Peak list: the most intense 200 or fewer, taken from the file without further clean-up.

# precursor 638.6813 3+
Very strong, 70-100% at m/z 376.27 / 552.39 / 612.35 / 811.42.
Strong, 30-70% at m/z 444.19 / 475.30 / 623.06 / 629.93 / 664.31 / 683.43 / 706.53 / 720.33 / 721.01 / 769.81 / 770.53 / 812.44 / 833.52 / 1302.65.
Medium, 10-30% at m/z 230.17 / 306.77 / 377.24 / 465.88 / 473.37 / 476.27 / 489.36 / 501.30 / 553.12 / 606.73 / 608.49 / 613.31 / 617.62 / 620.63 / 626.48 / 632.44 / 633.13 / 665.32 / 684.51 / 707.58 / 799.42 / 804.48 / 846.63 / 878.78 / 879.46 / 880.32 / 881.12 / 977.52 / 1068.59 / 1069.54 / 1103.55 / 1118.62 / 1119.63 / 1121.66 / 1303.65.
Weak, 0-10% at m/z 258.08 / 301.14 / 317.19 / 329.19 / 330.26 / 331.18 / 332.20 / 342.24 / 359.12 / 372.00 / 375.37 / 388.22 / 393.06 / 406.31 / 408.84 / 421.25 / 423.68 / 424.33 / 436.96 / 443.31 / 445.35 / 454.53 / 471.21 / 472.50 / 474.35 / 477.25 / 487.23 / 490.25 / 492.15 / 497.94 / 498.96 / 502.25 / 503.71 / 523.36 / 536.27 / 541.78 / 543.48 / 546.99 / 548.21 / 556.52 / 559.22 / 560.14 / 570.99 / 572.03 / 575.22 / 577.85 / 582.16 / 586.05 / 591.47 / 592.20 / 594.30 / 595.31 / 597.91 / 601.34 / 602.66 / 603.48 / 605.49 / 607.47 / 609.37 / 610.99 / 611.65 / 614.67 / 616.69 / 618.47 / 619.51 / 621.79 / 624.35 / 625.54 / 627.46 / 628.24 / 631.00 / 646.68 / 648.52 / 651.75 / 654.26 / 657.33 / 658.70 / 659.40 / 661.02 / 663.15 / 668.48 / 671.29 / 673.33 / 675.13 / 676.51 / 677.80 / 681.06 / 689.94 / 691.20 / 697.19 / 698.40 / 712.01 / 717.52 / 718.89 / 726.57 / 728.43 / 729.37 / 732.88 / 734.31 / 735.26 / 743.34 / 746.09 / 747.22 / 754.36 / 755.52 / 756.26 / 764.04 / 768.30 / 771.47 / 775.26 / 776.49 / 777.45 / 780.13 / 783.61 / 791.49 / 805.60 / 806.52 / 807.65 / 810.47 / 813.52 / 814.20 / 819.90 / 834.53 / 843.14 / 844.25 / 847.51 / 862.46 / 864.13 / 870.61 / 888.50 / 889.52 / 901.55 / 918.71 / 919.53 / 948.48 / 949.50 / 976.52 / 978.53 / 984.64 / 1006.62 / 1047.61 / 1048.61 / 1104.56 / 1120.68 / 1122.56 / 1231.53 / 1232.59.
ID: [+229.1629]-SAIYFPC[+57.0215]YAHVK[+229.1629] (almost certain)
Cleavages seen: 11 of 11
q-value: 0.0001
Measured neutral mass: 1913.022 Da
Fragment ions:
306.77 y3 2+
317.19 b1
376.27 y1
377.24 y1 M+1
388.22 b2
423.68 y5 2+
473.37 a3
475.30 y2
476.27 y2 M+1
501.30 b3
502.25 b3 M+1
552.39 y7 2+
612.35 y3
613.31 y3 M+1
664.31 b4
665.32 b4 M+1
683.43 y4
684.51 y4 M+1
720.33 b10 2+
769.81 b11 2+
799.42 y11 2+
811.42 b5
812.44 b5 M+1
1006.62 y6
1068.59 b7
1069.54 b7 M+1
1103.55 y7
1104.56 y7 M+1
1231.53 b8
1232.59 b8 M+1
1302.65 b9
1303.65 b9 M+1

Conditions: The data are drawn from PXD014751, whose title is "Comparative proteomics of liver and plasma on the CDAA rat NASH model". The sample was sourced from Rattus norvegicus. Experimental condition: strain: Han Wistar (RjHan:WI); time: 12 weeks on diet; diet: CDAA and CSAA animals mixed in one TMT plex. Proteins were digested with trypsin. Acquired on Orbitrap Fusion Lumos with CID. Low-resolution MS/MS; allow 0.5 m/z on fragment masses.